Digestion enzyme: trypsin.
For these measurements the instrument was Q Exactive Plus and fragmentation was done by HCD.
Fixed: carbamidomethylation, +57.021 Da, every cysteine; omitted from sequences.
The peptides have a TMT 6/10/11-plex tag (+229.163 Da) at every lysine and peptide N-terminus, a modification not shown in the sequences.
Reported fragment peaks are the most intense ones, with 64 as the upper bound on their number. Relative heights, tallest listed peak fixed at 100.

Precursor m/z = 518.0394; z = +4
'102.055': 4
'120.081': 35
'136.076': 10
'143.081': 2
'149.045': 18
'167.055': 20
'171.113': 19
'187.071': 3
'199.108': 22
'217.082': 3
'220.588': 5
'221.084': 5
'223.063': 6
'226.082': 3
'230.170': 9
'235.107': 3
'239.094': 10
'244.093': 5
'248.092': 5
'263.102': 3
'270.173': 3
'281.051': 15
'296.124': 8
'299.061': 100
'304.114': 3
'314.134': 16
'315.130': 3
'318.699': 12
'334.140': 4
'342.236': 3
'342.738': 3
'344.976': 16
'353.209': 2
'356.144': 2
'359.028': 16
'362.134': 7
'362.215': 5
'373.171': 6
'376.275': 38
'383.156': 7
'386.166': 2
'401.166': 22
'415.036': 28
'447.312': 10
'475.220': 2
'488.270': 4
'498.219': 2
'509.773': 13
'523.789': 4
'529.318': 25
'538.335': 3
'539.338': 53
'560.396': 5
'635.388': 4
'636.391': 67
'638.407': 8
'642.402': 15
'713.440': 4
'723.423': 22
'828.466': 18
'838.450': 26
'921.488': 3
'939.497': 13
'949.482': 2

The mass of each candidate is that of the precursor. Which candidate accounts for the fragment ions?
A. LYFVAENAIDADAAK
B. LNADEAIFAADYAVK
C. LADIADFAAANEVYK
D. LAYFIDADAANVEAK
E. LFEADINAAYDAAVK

C, LADIADFAAANEVYK.

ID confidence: near certain, 99%
Fragment assignments: immonium E 102.055, immonium F 120.081, immonium Y 136.076, tag ion 230.170, y2++ 270.173, internal-ANE 315.130, internal-ADF 334.140, y1 376.275, internal-AANE 386.166, b3 529.318, y2 539.338, y3 638.407, b4 642.402, b5 713.440, b6 828.466